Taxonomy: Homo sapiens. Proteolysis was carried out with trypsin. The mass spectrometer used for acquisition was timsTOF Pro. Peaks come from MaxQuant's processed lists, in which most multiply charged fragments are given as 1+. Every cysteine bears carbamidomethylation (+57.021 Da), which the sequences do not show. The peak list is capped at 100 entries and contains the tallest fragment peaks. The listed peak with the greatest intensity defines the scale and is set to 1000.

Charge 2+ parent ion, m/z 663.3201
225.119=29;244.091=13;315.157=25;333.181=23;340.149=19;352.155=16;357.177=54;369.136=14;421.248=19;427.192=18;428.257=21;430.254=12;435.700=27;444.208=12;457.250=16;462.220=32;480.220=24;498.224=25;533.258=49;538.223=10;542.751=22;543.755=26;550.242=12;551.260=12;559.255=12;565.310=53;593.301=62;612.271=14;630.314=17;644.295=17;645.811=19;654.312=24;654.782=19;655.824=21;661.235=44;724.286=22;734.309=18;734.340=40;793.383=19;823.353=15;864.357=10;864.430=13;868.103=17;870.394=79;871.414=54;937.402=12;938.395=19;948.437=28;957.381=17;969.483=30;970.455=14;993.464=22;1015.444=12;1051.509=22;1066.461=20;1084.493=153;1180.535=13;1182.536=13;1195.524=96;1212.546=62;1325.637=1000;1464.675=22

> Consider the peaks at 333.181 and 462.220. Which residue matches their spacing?
The gap comes to 129.039. The residue that fits is glutamate (E), residue mass 129.043.

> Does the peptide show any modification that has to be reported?
Negative.

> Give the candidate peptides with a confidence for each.
LQDVHAEAEGEK - 0.99

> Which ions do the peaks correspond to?
ion	m/z
parent+	1325.637
y10+	1084.493
y11-NH3+	1195.524
y8+	870.394
b5+	593.301
y11+	1212.546
b3+	357.177
a5+	565.310
y5+	533.258
y4+	462.220
y8++	435.700
parent-H2O++	654.312
QDVH internal	480.220
y3+	333.181
b9+	993.464
y10++	542.751
y10-H2O+	1066.461
b3-NH3+	340.149
b7+	793.383
y8-NH3++	427.192
y6-H2O+	644.295
b8+	864.430
y4-H2O+	444.208

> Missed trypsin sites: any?
No site was missed.

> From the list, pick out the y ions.
y3, y4, y5, y8, y10 and y11.

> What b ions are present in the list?
b3, b5, b7, b8 and b9.

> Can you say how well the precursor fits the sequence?
Taking 663.3202 as the calculated m/z, the error equals -0.2 ppm.